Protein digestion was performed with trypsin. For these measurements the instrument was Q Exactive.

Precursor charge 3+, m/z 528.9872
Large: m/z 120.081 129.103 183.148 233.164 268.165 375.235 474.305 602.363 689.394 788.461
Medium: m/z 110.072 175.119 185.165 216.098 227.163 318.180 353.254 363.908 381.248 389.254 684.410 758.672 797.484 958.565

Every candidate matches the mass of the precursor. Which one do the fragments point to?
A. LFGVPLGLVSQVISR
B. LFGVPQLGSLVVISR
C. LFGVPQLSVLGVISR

A - LFGVPLGLVSQVISR.

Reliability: 0.99
Ion assignments: [(175.119, "y1"), (375.235, "y3"), (474.305, "y4"), (602.363, "y5"), (689.394, "y6"), (788.461, "y7"), (958.565, "y9"), (318.180, "b3"), (684.410, "b7"), (797.484, "b8"), (233.164, "a2"), (216.098, "internal-SQ"), (268.165, "internal-PLG"), (381.248, "internal-PLGL"), (120.081, "immonium F")]